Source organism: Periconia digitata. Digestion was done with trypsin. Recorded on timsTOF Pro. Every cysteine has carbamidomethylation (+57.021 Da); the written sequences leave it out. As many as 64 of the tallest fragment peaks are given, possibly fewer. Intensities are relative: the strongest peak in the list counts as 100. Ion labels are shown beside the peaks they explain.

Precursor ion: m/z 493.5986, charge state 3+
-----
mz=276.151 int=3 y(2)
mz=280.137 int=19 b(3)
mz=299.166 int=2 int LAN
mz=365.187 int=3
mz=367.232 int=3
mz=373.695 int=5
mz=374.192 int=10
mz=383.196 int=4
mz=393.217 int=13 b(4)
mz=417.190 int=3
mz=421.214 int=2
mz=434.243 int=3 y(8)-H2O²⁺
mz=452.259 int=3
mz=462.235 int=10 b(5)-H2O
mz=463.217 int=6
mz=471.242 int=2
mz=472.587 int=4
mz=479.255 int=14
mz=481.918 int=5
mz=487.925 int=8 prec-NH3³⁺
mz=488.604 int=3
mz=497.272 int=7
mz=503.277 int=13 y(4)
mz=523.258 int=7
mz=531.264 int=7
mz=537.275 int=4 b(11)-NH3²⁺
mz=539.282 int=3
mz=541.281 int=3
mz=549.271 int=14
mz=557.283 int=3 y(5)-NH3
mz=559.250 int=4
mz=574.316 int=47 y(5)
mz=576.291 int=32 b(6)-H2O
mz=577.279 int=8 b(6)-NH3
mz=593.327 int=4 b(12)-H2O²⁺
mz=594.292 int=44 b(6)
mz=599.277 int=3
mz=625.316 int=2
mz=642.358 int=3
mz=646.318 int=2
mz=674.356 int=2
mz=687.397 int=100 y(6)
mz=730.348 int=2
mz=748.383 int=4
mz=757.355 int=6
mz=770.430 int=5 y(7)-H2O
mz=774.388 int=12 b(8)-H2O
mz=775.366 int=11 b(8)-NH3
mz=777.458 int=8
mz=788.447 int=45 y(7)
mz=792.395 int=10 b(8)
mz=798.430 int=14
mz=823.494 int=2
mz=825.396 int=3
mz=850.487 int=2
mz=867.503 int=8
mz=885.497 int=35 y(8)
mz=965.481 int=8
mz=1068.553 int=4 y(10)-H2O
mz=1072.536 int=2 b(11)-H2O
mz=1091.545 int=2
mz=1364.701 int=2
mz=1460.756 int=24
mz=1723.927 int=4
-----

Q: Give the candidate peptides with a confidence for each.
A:
1. AHAISNPTLANLEK - almost certain, 99%